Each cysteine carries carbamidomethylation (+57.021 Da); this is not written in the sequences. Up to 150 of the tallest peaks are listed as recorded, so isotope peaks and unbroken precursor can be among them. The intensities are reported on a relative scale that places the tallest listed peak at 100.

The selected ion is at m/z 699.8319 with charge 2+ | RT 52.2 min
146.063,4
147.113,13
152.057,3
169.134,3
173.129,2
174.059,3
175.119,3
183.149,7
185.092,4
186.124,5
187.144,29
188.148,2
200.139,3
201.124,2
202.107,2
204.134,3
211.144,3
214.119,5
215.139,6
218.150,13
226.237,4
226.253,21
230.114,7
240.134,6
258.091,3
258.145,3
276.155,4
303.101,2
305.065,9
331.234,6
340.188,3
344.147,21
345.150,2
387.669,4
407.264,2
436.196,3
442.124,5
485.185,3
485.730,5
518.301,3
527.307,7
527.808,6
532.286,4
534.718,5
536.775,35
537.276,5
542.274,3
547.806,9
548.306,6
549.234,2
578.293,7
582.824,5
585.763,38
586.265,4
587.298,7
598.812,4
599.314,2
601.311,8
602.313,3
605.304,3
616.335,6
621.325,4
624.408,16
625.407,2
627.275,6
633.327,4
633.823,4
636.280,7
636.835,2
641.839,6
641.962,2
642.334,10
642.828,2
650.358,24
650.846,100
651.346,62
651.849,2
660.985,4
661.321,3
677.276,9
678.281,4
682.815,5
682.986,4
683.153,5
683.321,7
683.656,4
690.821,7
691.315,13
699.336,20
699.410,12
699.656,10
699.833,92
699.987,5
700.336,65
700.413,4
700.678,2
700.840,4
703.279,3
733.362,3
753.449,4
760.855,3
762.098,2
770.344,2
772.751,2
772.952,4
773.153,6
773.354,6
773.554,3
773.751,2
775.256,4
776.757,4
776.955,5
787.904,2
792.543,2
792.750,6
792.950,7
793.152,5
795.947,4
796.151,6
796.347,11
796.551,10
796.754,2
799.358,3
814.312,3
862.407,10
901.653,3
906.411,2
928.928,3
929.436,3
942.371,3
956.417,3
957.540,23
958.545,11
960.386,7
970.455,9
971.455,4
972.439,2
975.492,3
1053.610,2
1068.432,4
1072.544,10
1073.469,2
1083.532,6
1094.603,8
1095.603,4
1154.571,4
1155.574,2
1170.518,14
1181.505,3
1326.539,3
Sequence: S(ph)HHGFEPPVIAK
Conf.: very high
Lower-ranked matches: none
Mods: phosphorylation on S1
Molecular formula: C61H92N17O19P
Calculated monoisotopic mass: 1397.6493 Da
Intensity explained: 49%
Precursor neutral mass: 1397.649 Da
Marked peaks:
| m/z | ion |
|---|---|
| 147.113 | y1 |
| 200.139 | y2-H2O |
| 201.124 | y2-NH3 |
| 218.150 | y2 |
| 305.065 | b2 |
| 331.234 | y3 |
| 344.147 | b3-H3PO4 |
| 345.150 | b3-H3PO4 isotope |
| 387.669 | b7-H3PO4 2+ |
| 407.264 | internal-PPVI |
| 436.196 | b8-H3PO4 2+ |
| 442.124 | b3 |
| 485.185 | b8 2+ |
| 485.730 | b9-H3PO4 2+ |
| 534.718 | b9 2+ |
| 542.274 | b10-H3PO4 2+ |
| 547.806 | y10 2+ |
| 548.306 | y10 2+ isotope |
| 616.335 | y11 2+ |
| 624.408 | y6 |
| 625.407 | y6 isotope |
| 650.846 | p-H3PO4 2+ |
| 651.346 | p-H3PO4 2+ isotope |
| 651.849 | p-H3PO4 2+ 2nd isotope |
| 677.276 | b6-H3PO4 |
| 678.281 | b6-H3PO4 isotope |
| 690.821 | p-H2O 2+ |
| 691.315 | p-NH3 2+ |
| 699.833 | p 2+ |
| 700.336 | p 2+ isotope |
| 700.840 | p 2+ 2nd isotope |
| 753.449 | y7 |
| 775.256 | b6 |
| 957.540 | y9 |
| 958.545 | y9 isotope |
| 970.455 | b9-H3PO4 |
| 971.455 | b9-H3PO4 isotope |
| 1068.432 | b9 |
| 1083.532 | b10-H3PO4 |
| 1094.603 | y10 |
| 1095.603 | y10 isotope |
| 1154.571 | b11-H3PO4 |
| 1155.574 | b11-H3PO4 isotope |
| 1181.505 | b10 |

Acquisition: organism=Arabidopsis thaliana. The sample: strain: Col-0; genotype: wild type; material: root; treatment: abscisic acid (ABA); dose: 50 µM; time: 0 min; extract: phosphopeptide enrichment (HAMMOC). Proteolysis: trypsin. Acquisition: HCD on Q Exactive.